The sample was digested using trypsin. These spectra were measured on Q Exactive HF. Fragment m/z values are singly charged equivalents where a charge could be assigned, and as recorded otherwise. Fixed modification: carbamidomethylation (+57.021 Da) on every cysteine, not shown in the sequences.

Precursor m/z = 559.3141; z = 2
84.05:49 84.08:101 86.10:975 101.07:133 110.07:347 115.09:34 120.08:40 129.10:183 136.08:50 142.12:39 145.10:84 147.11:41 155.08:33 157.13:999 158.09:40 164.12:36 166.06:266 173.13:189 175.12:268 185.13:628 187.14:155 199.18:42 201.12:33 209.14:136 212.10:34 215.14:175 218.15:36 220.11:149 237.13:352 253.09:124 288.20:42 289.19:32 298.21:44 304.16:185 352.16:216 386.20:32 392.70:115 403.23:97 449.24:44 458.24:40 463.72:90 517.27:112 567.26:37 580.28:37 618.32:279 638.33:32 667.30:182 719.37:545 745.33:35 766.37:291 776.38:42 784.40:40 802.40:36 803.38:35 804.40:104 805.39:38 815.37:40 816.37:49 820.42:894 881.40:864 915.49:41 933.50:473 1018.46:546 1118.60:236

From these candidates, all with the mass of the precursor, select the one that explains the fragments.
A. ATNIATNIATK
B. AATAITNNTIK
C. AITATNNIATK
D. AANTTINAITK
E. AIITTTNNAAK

E. The counts of b and y ions that match are 1 for A, 1 for B, 3 for C, 1 for D and 11 for E.

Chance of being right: 0.99
What each peak is: imm K-NH3 84.08, imm L/I 86.10, y1-H2O 129.10, y1 147.11, a2 157.13, b2 185.13, int. IT-CO 187.14, y2-NH3 201.12, int. IT 215.14, y2 218.15, y3 289.19, b3 298.21, y4-NH3 386.20, y4 403.23, y5 517.27, y6 618.32, y7 719.37, y8 820.42, y9-H2O 915.49, y9 933.50